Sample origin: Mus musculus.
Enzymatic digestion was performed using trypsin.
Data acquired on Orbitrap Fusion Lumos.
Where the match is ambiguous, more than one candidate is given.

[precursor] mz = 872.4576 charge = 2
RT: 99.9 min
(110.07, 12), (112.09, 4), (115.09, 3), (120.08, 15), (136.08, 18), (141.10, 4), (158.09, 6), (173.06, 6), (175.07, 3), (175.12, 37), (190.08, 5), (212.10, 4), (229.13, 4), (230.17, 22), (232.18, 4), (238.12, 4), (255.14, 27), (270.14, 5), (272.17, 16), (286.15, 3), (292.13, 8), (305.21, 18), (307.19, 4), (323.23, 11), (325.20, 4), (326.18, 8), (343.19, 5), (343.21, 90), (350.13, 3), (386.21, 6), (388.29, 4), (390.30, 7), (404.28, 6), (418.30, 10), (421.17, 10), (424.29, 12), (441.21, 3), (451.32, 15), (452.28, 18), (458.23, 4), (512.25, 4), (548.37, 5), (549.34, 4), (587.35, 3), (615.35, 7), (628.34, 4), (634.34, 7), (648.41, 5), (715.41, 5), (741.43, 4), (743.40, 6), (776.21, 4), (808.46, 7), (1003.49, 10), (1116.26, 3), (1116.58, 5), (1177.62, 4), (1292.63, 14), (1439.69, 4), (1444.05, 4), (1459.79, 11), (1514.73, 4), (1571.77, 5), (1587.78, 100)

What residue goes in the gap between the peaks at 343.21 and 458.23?
The step is 115.02; aspartate (D) has residue mass 115.03 and matches it.

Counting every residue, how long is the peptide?
The peptide is 12 residues long.

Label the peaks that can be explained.
Imm-R-NH3 = 112.09, Imm-F = 120.08, Imm-Y = 136.08, y(1)-NH3 = 158.09, y(1) = 175.12, y(2)-NH3 = 255.14, y(2) = 272.17, int YQ = 292.13, cleaved tag = 305.21, y(3)-H2O = 325.20, y(3)-NH3 = 326.18, y(3) = 343.21, int YQE = 421.17, a(1) = 424.29, y(4)-NH3 = 441.21, b(1) = 452.28, y(4) = 458.23, a(2) = 587.35, b(2) = 615.35, y(6) = 628.34, a(3) = 715.41, y(7) = 741.43, b(3) = 743.40, b(5) = 1003.49, b(6) = 1116.58, y(11) = 1292.63

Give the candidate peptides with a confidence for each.
[+304.2071]-FYQEMLAVDAPR
P(correct): 99%

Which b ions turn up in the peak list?
b1, b2, b3, b5 and b6.

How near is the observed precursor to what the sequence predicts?
The error is +1.2 ppm relative to the theoretical m/z of 872.4566.

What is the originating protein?
Insulin-degrading enzyme (Ide, Q9JHR7), residues 939 to 950.

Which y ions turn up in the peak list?
y1, y2, y3, y4, y6, y7 and y11.